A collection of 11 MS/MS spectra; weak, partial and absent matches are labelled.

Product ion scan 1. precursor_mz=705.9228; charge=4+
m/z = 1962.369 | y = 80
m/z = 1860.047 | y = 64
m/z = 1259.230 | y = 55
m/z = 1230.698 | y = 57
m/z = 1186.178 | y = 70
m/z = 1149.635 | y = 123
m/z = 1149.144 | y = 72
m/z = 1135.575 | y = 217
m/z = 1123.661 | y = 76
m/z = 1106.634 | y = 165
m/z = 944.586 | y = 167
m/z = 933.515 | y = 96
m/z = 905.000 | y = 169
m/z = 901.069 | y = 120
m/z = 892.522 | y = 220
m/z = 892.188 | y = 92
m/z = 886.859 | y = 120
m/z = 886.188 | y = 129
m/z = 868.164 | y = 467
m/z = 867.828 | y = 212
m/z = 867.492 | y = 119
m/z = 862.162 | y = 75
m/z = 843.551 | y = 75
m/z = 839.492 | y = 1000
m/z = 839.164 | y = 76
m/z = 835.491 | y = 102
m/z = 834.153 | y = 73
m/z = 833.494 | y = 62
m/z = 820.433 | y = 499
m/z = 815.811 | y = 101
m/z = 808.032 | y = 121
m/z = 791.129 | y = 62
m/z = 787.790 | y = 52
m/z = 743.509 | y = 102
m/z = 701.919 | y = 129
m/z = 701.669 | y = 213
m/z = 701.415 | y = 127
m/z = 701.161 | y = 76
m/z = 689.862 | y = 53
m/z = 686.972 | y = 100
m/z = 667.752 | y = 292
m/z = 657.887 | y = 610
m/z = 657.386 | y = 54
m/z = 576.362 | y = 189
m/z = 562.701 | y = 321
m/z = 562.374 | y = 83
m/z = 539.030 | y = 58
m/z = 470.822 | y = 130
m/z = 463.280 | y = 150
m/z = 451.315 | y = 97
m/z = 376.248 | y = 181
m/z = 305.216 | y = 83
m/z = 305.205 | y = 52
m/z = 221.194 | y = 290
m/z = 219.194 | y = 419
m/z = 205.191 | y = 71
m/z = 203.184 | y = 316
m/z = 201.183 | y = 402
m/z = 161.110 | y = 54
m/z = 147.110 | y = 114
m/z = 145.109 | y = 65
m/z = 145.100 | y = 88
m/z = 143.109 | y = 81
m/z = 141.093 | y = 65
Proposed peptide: (itraq8)-ASIEDLSDAELK(itraq8)GK(itraq8)K(itraq8) (prob. 0.99)
Peak annotations: 305.216: intact tag | 376.248: b1 | 451.315: y1 | 463.280: b2 | 470.822: y3²⁺ | 539.030: y6³⁺ | 562.701: y7³⁺ | 576.362: b3 | 667.752: y10³⁺ | 686.972: y4²⁺ | 701.415: parent-H2O⁴⁺ | 701.669: parent-NH3⁴⁺ | 701.919: parent-NH3⁴⁺ isotope | 743.509: y5²⁺ | 808.032: y6²⁺ | 815.811: y14³⁺ | 820.433: b5 | 843.551: y7²⁺ | 901.069: y8²⁺ | 933.515: b6 | 944.586: y9²⁺ | 1135.575: b8

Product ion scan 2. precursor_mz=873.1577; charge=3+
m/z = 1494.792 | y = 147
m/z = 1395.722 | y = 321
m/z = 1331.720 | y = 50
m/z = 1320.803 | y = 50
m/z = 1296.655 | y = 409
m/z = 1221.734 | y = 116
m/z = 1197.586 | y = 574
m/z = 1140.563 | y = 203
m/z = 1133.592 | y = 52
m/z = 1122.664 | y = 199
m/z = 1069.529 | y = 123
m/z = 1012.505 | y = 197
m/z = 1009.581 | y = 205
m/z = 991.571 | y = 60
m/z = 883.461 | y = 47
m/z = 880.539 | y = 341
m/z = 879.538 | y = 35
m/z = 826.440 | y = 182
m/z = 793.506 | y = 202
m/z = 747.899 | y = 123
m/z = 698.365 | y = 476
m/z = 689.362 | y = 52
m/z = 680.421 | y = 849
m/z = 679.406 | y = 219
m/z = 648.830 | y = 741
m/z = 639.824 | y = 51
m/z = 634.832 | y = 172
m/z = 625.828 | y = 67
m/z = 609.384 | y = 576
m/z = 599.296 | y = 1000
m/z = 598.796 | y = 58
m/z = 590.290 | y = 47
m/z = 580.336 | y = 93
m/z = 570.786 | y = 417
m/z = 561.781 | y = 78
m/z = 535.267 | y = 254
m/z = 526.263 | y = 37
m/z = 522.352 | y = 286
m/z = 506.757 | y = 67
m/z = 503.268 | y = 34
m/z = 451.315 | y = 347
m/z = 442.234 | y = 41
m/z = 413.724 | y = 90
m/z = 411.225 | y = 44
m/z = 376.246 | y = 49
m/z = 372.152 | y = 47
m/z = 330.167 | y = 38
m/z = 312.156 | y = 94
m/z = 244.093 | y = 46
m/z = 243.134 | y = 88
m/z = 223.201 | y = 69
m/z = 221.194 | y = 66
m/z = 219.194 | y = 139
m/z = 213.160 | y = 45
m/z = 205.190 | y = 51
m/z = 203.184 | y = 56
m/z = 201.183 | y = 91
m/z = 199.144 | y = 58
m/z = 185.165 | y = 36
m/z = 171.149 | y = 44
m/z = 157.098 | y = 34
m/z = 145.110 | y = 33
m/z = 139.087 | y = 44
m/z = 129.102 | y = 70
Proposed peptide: (itraq8)-AGFVM(ox)GEGAGVVVLESLASAK(itraq8) at M+1 (prob. 0.99)
Peak annotations: 129.102: int(GV-CO) | 157.098: int(GV) | 171.149: int(VV-CO) | 185.165: int(VL-CO) | 199.144: int(VV) | 213.160: int(VL) | 243.134: int(LE) | 244.093: int(GEG) | 312.156: int(LES-H2O) | 330.167: int(LES) | 376.246: b1 | 451.315: y1 | 522.352: y2 | 580.336: b3 | 609.384: y3 | 679.406: b4 | 680.421: y4 | 793.506: y5 | 826.440: b5 | 880.539: y6 | 883.461: b6 | 991.571: y7-H2O | 1009.581: y7 | 1012.505: b7 | 1069.529: b8 | 1122.664: y8 | 1133.592: b10-CH4SO | 1140.563: b9 | 1197.586: b10 | 1221.734: y9 | 1296.655: b11 | 1320.803: y10 | 1331.720: b12-CH4SO | 1395.722: b12 | 1494.792: b13

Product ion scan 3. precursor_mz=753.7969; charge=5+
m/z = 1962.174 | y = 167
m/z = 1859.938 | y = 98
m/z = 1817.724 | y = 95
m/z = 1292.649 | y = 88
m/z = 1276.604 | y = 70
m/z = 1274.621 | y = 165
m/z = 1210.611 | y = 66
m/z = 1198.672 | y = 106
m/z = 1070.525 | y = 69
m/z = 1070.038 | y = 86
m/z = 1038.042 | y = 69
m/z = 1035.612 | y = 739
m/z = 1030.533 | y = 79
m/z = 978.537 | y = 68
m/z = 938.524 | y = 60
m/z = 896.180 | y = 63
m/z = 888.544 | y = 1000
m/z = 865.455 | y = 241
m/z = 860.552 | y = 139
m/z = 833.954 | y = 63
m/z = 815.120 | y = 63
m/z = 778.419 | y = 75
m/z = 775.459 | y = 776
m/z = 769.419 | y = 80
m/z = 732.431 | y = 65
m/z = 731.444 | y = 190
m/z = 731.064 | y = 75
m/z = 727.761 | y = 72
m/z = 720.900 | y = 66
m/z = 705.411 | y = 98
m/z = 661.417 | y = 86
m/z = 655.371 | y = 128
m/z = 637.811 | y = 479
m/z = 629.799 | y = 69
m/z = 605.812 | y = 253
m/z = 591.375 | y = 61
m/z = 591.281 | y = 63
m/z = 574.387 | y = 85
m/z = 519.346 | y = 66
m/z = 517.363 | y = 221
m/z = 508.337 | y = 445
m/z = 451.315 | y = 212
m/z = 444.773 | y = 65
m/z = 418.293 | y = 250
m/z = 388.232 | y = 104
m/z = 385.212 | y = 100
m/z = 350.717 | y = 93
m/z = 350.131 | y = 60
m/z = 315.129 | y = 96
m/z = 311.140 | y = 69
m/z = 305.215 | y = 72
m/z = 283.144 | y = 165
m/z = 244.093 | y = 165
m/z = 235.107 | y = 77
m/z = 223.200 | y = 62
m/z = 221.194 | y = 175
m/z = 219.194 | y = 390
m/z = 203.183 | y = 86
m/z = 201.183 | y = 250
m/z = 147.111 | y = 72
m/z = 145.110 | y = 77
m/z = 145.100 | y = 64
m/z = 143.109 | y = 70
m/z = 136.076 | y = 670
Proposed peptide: (itraq8)-LVGSGGIFYADQLSTDK(itraq8)EPM(ox)GGFNM(ox)GK(itraq8) at M+1 (prob. 0.90) or (itraq8)-LVGSGGIFYADQLSTDK(itraq8)EP(ox)MGGFNM(ox)GK(itraq8) at M+1 (prob. 0.05)
Peak annotations (best match): 136.076: immonium Y | 235.107: int(YA) | 244.093: int(DQ) | 283.144: int(FY-CO) | 305.215: intact tag | 311.140: int(FY) | 315.129: int(ADQ) | 350.131: int(YAD) | 385.212: y4²⁺ | 418.293: b1 | 451.315: y1 | 508.337: y2 | 517.363: b2 | 574.387: b3 | 591.375: y3-CH4SO | 605.812: y9-CH4SO²⁺ | 637.811: y9²⁺ | 655.371: y3 | 661.417: b4 | 705.411: y4-CH4SO | 769.419: y4 | 775.459: b6 | 778.419: int(TDK(itraq8)E) | 860.552: a7 | 888.544: b7 | 1030.533: y7 | 1035.612: b8 | 1038.042: y14-CH4SO²⁺ | 1070.038: y14²⁺ | 1070.525: y14²⁺ isotope | 1198.672: b9 | 1210.611: y9-CH4SO | 1274.621: y9

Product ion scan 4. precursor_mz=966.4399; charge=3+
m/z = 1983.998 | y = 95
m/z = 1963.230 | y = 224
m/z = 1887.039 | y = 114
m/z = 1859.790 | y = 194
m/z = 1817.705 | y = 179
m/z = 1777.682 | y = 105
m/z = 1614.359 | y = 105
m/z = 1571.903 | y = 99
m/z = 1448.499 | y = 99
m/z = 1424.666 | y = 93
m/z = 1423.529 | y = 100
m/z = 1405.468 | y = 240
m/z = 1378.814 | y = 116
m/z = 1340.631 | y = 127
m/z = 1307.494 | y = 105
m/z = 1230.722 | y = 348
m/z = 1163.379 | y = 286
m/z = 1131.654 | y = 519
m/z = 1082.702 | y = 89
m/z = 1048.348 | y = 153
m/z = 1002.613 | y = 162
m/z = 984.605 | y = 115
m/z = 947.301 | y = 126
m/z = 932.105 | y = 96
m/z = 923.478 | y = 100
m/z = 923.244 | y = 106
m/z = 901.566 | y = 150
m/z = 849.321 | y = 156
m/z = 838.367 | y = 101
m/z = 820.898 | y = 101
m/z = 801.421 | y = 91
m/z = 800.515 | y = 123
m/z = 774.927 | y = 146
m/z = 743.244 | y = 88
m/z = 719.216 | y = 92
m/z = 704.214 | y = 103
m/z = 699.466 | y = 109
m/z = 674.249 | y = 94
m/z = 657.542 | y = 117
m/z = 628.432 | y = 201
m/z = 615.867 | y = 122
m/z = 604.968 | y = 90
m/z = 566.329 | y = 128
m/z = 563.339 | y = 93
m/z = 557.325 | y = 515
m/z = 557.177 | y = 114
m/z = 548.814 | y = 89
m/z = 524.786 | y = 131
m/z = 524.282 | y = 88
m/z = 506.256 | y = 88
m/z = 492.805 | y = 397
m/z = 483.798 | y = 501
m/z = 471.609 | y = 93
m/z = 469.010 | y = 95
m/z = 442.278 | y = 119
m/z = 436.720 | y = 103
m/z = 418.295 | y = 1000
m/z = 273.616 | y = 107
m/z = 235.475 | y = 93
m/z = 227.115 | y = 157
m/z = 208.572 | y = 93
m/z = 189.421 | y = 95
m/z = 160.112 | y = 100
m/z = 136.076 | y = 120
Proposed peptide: unidentified

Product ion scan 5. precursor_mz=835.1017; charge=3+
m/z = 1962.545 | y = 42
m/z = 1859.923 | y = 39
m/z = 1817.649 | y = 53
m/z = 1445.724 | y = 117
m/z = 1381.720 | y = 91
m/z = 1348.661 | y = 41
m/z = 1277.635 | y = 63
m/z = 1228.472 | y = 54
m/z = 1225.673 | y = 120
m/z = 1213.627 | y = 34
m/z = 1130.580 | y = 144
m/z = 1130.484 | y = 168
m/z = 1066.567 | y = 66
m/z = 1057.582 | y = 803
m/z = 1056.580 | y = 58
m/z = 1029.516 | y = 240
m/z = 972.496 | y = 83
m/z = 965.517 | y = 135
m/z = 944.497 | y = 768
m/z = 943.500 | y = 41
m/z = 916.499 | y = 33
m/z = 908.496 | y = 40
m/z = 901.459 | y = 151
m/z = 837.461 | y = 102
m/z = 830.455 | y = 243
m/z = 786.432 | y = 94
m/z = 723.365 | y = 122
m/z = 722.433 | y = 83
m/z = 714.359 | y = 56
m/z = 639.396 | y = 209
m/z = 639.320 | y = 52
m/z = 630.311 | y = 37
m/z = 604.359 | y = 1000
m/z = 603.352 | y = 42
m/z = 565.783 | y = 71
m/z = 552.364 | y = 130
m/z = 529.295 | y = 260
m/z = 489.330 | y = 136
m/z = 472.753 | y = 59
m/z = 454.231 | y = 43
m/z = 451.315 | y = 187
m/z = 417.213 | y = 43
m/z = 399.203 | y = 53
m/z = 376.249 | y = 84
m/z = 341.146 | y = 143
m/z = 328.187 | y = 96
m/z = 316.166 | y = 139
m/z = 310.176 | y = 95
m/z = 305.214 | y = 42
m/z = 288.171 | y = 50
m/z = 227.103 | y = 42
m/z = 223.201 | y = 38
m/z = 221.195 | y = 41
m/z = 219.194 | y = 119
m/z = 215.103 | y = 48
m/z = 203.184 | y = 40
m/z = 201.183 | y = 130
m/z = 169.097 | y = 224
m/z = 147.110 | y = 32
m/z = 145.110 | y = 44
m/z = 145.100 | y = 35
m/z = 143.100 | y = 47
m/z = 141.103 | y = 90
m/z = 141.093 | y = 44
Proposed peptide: (itraq8)-ALDPENLPAFTGADM(ox)STK(itraq8) at M+1 (prob. 0.99)
Peak annotations: 141.103: int(PA-CO) | 169.097: int(PA) | 227.103: int(PE) | 305.214: intact tag | 316.166: int(PAF) | 341.146: int(PEN) | 376.249: b1 | 417.213: int(PAFT) | 451.315: y1 | 454.231: int(PENL) | 489.330: b2 | 552.364: y2 | 565.783: y8²⁺ | 604.359: b3 | 630.311: y9-H2O²⁺ | 639.320: y9²⁺ | 639.396: y3 | 714.359: y11-H2O²⁺ | 722.433: y4-CH4SO | 723.365: y11²⁺ | 786.432: y4 | 830.455: b5 | 837.461: y5-CH4SO | 901.459: y5 | 908.496: y6-CH4SO | 916.499: a6 | 944.497: b6 | 965.517: y7-CH4SO | 972.496: y6 | 1029.516: y7 | 1057.582: b7 | 1066.567: y8-CH4SO | 1213.627: y9-CH4SO | 1225.673: b9 | 1277.635: y9 | 1348.661: y10 | 1381.720: y11-CH4SO | 1445.724: y11

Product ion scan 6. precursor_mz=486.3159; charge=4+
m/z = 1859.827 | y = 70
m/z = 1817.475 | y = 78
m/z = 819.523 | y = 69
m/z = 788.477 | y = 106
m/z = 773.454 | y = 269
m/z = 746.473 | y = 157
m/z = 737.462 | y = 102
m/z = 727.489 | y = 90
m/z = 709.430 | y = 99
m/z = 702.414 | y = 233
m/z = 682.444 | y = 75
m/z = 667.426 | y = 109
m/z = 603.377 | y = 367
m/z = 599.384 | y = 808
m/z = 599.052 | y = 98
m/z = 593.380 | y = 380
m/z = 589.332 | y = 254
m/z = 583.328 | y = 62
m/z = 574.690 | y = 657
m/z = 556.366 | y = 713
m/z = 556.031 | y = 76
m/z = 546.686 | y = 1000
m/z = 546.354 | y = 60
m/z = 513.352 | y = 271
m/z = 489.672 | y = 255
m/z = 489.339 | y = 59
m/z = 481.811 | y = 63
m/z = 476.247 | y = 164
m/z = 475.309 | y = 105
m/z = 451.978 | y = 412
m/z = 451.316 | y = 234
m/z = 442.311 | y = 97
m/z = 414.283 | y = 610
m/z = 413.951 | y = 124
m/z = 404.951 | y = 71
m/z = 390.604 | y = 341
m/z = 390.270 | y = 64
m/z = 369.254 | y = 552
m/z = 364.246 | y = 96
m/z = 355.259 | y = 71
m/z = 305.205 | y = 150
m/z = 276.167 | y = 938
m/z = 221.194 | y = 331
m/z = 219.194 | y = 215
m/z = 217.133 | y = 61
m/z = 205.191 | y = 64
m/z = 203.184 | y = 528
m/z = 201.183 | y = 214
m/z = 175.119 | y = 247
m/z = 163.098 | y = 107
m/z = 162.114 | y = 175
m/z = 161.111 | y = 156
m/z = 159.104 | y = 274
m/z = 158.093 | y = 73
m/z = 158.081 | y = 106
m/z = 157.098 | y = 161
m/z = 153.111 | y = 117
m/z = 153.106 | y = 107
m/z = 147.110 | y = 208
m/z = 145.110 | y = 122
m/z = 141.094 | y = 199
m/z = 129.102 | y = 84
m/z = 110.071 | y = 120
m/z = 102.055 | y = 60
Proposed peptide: (itraq8)-K(itraq8)K(itraq8)AILAETR (prob. 0.99)
Peak annotations: 102.055: immonium E | 158.093: y1-NH3 | 175.119: y1 | 276.167: y2 | 369.254: b1²⁺ | 390.604: b2³⁺ | 414.283: b3³⁺ | 451.978: b4³⁺ | 476.247: y4 | 481.811: parent-H2O⁴⁺ | 489.672: b5³⁺ | 513.352: b6³⁺ | 556.366: b7³⁺ | 589.332: y5 | 603.377: y8²⁺ | 702.414: y6 | 773.454: y7

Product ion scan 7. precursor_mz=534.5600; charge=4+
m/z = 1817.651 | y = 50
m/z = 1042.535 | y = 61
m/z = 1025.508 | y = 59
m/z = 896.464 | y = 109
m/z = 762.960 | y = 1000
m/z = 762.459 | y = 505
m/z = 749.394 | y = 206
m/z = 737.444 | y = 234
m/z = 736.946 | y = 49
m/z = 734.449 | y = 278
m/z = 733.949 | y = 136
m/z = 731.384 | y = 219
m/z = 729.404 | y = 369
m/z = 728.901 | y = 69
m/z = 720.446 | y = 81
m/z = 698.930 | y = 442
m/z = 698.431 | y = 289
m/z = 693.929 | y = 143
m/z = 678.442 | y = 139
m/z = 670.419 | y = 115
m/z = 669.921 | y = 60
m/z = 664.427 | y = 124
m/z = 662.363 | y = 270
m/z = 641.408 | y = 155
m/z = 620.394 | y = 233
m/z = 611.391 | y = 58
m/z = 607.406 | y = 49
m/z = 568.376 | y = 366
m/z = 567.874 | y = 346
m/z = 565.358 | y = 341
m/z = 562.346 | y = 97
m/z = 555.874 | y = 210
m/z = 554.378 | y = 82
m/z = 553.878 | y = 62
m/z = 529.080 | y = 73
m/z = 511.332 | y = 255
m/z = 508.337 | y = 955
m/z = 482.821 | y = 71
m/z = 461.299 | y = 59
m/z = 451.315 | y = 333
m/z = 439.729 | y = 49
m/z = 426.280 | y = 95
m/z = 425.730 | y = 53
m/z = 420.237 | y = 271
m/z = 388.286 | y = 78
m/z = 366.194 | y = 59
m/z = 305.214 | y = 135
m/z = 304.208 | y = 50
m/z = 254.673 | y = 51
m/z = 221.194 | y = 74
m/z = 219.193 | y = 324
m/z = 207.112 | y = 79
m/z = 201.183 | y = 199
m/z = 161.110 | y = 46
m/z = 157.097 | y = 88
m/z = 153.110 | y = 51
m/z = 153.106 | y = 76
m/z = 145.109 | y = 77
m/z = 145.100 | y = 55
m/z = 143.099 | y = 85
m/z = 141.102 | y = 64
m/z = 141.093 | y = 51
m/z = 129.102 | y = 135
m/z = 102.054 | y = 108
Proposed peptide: (itraq8)-DLESFEK(itraq8)LNK(itraq8) (prob. 0.99)
Peak annotations: 102.054: immonium E | 305.214: intact tag | 420.237: b1 | 451.315: y1 | 555.874: y4²⁺ | 565.358: y2 | 611.391: y5-H2O²⁺ | 620.394: y5²⁺ | 662.363: b3 | 678.442: y3 | 693.929: y6²⁺ | 729.404: b7²⁺ | 731.384: b4-H2O | 737.444: y7²⁺ | 749.394: b4 | 896.464: b5 | 1025.508: b6

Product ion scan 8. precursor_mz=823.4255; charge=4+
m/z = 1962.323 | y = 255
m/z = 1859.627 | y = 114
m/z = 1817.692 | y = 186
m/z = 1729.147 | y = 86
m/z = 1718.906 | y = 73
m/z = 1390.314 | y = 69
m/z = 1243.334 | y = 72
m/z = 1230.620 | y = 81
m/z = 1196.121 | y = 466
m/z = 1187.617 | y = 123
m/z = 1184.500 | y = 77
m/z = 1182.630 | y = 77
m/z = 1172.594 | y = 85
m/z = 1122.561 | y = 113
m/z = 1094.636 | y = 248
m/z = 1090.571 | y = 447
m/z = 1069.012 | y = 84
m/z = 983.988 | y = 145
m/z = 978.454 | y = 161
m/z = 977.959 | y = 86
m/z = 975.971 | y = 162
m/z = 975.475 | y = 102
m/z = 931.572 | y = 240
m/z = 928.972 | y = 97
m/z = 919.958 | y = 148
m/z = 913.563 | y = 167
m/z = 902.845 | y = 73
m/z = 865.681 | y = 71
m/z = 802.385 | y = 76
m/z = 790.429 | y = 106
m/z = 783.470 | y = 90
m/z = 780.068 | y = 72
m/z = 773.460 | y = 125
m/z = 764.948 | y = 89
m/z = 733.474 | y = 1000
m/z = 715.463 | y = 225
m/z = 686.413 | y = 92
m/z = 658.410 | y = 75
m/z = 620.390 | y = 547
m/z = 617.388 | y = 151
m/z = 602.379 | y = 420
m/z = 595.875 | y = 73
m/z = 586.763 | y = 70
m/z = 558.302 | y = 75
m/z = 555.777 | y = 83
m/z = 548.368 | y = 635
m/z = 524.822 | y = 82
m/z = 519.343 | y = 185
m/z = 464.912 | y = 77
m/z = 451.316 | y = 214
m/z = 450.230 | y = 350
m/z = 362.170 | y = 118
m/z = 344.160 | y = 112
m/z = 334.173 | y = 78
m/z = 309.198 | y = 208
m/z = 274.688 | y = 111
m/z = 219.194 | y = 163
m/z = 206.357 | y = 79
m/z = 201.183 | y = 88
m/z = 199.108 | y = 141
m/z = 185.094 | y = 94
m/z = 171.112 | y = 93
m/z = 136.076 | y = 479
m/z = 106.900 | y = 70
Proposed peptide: unidentified

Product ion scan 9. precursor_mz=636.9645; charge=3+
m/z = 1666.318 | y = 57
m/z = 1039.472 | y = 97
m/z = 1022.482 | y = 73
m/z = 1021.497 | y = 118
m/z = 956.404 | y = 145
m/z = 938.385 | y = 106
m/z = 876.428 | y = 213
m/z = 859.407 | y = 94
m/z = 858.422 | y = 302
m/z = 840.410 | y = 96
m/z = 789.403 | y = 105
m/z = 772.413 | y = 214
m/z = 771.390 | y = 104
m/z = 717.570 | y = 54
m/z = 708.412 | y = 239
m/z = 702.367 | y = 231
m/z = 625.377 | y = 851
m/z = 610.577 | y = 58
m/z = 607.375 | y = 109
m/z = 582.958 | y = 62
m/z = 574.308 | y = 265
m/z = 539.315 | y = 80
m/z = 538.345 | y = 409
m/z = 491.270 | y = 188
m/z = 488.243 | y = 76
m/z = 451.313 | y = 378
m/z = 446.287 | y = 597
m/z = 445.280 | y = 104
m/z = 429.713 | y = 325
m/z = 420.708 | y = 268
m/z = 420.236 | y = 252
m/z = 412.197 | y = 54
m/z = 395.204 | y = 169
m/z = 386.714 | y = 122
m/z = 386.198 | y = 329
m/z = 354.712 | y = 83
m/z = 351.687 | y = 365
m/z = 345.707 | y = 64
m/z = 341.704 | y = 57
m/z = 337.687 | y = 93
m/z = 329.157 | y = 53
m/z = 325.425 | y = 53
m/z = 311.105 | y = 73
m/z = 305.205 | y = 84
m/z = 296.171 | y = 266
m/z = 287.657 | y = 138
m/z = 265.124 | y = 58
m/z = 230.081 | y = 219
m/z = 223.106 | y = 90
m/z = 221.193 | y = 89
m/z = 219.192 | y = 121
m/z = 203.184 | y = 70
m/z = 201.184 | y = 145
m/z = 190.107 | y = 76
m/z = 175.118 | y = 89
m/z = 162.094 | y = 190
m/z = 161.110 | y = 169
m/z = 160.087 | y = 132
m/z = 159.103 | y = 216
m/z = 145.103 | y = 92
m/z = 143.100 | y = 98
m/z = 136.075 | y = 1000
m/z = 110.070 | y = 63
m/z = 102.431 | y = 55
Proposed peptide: (itraq8)-DAT(ph)QSSYM(ox)SSK(itraq8) (prob. 0.98)
Peak annotations: 136.075: immonium Y | 305.205: intact tag | 311.105: int(YM(ox)) | 354.712: y4-CH4SO²⁺ | 386.714: y4²⁺ | 420.236: b1 | 451.313: y1 | 491.270: b2 | 538.345: y2 | 574.308: b3-H3PO4 | 607.375: y3-H2O | 625.377: y3 | 702.367: b4-H3PO4 | 708.412: y4-CH4SO | 772.413: y4 | 789.403: b5-H3PO4 | 876.428: b6-H3PO4 | 956.404: b6-H2O

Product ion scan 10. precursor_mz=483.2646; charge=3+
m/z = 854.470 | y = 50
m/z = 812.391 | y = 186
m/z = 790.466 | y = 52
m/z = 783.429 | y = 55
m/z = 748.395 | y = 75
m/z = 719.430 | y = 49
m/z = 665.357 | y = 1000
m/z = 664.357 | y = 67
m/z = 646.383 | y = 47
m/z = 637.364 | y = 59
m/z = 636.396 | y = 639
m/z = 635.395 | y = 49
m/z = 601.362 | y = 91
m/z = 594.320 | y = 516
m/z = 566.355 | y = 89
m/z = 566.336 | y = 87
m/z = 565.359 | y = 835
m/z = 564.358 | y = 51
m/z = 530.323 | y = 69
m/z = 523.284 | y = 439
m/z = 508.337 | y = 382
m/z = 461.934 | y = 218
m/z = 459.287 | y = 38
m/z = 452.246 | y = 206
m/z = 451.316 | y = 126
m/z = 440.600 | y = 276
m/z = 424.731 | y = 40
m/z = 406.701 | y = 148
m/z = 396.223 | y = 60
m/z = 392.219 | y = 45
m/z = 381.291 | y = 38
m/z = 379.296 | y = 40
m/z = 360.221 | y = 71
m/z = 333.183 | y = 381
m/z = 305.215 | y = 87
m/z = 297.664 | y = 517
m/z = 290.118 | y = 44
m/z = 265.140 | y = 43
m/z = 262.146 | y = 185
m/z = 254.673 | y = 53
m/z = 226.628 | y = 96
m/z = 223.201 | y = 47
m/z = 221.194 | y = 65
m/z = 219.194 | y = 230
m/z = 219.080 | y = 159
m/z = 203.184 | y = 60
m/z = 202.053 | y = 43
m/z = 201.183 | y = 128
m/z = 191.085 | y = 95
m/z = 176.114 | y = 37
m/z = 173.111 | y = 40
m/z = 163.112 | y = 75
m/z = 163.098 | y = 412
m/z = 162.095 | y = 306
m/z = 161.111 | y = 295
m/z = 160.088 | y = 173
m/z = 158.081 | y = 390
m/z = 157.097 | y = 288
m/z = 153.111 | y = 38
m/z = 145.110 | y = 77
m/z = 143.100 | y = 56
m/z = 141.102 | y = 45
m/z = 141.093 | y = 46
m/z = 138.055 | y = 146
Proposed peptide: (itraq8)-M(ox)AAAM(ox)AGGK(itraq8) (prob. 0.99)
Peak annotations: 191.085: int(AM(ox)-CO) | 219.080: int(AM(ox)) | 254.673: y2²⁺ | 290.118: int(AAM(ox)) | 305.215: intact tag | 360.221: y5-CH4SO²⁺ | 392.219: y5²⁺ | 451.316: y1 | 452.246: b1 | 459.287: b2-CH4SO | 461.934: parent-CH4SO³⁺ | 508.337: y2 | 523.284: b2 | 530.323: b3-CH4SO | 565.359: y3 | 566.355: y3 isotope | 594.320: b3 | 601.362: b4-CH4SO | 636.396: y4 | 637.364: a4 | 665.357: b4 | 719.430: y5-CH4SO | 748.395: b5-CH4SO | 783.429: y5 | 790.466: y6-CH4SO | 812.391: b5 | 854.470: y6

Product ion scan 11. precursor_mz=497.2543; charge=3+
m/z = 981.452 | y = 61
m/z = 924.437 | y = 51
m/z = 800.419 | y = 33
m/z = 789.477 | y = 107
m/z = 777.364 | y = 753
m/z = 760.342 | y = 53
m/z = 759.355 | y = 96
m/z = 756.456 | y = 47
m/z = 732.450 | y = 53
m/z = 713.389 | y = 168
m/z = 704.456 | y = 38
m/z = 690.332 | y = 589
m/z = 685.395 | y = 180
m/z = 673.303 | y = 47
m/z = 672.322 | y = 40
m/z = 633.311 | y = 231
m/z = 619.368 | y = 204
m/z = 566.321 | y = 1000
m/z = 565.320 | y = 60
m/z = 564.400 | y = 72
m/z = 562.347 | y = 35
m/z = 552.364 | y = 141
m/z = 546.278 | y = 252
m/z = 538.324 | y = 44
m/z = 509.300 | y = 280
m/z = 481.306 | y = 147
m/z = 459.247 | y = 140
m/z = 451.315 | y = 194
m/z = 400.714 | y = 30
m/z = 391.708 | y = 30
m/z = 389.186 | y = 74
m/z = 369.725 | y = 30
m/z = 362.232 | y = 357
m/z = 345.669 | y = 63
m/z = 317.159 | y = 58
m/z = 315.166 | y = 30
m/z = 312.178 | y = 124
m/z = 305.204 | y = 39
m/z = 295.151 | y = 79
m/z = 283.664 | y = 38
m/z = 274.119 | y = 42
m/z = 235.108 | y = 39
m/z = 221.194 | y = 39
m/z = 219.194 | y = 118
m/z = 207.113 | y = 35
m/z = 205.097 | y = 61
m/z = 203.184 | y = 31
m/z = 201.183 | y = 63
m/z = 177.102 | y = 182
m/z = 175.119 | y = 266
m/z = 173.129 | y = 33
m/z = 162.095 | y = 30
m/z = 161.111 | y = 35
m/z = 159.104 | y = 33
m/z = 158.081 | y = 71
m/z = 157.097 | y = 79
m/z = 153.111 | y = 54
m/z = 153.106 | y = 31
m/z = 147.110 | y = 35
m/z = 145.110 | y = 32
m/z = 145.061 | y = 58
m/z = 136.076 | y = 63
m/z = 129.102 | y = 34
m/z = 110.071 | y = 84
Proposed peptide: (itraq8)-GFGFSGSSFHR (prob. 0.99)
Peak annotations: 110.071: immonium H | 145.061: int(SG) | 175.119: y1 | 177.102: int(FG-CO) | 205.097: int(FG) | 207.113: int(FS-CO) | 235.108: int(FS) | 295.151: y2-NH3 | 312.178: y2 | 317.159: y5²⁺ | 345.669: y6²⁺ | 362.232: b1 | 389.186: y7²⁺ | 459.247: y3 | 481.306: a2 | 509.300: b2 | 538.324: a3 | 546.278: y4 | 566.321: b3 | 633.311: y5 | 672.322: y6-H2O | 673.303: y6-NH3 | 685.395: a4 | 690.332: y6 | 713.389: b4 | 759.355: y7-H2O | 760.342: y7-NH3 | 777.364: y7 | 800.419: b5 | 924.437: y8 | 981.452: y9

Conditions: Sample origin: Phaeodactylum tricornutum. MS/MS acquired on LTQ Orbitrap Velos.